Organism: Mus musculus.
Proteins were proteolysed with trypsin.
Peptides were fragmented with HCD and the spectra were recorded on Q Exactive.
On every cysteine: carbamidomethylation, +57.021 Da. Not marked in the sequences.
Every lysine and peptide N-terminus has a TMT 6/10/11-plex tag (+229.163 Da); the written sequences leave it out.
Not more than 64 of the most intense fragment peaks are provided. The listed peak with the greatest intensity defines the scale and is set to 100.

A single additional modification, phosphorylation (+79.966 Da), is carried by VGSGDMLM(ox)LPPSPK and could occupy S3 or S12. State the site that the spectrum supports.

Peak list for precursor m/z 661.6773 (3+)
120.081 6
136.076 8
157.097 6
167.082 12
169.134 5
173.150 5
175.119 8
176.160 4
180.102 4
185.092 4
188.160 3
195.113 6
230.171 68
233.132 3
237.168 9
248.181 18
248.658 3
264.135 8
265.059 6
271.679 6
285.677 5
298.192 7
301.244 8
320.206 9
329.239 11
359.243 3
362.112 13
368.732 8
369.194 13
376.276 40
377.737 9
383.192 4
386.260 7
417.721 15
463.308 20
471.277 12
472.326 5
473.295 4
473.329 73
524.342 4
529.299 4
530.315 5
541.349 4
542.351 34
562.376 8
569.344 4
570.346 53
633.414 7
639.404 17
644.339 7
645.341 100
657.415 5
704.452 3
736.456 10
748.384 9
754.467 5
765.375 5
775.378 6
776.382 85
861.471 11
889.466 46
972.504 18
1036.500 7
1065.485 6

On the basis of b5 at 645.341, b6 at 776.382 and b7 at 889.466, the site that fits is S12, not S3. The modified residue is S12: VGSGDMLM(ox)LPPS(ph)PK.

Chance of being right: 0.99
Peaks accounted for: internal PP = 195.113, cleaved tag = 230.171, y2++ = 237.168, internal PS(ph) = 265.059, y3-H3PO4++ = 271.679, a1 = 301.244, y4-H3PO4++ = 320.206, b1 = 329.239, internal PPS(ph) = 362.112, y5-H3PO4++ = 368.732, y4++ = 369.194, y1 = 376.276, b2 = 386.260, y5++ = 417.721, b3 = 473.295, y2 = 473.329, b4 = 530.315, y3-H3PO4 = 542.351, y4-H3PO4 = 639.404, b5 = 645.341, y5-H3PO4 = 736.456, a6 = 748.384, b6 = 776.382, a7 = 861.471, b7 = 889.466, b8-CH4SO = 972.504, b8 = 1036.500